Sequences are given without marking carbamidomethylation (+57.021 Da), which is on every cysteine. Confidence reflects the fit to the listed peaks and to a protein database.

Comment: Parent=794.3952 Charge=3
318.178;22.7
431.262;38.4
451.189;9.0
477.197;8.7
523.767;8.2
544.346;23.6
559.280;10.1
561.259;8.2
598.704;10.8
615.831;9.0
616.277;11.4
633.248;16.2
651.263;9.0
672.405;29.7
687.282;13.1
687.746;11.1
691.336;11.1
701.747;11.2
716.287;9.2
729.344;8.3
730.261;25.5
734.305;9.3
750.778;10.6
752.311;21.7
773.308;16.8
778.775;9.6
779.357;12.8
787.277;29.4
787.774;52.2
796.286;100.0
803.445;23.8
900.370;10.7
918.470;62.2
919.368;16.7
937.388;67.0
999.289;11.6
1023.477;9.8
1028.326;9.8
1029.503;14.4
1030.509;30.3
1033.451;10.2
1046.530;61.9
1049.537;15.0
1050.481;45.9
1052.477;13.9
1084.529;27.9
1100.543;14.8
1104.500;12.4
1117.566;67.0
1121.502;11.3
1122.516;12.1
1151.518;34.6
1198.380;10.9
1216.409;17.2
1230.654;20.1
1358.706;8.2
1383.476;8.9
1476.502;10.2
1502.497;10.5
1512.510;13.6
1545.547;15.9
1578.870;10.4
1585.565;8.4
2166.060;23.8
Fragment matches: 318.178 y3 +GNK, 431.262 y4 +L, 544.346 y5 +L, 672.405 y6 +Q, 803.445 y7 +M, 918.470 y8 +D, 1046.530 y9 +Q, 523.767 y9++, 1117.566 y10 +A, 559.280 y10++, 1230.654 y11 +L, 615.831 y11++, 1358.706 y12 +Q, 691.336 b6, 1151.518 b11, 1029.503 y9-NH3, 1100.543 y10-NH3, 477.197 internal-PYTD, 651.263 internal-PYTDSS
Matches:
1) LTPYTDSSTGQLAQDMQLLGNK (prob. 0.99)
Modifications: none
Formula: C101H165N27O37S
Theoretical neutral mass: 2380.1580 Da
Matched intensity: 36%
Cleavages seen: 11 of 21
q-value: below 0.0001
Source protein: Apolipoprotein Eb (apoeb, A0A8D0A7W0)
Residues whose order the peaks leave open: L1-D6, S7-G10, G20-K22

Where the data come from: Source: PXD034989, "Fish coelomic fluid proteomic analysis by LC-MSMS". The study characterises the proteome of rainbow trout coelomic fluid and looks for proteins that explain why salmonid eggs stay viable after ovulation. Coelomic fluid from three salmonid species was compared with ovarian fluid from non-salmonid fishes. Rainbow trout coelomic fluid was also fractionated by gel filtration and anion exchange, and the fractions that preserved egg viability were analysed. Protease for the digest: trypsin. For these measurements the instrument was timsTOF Pro.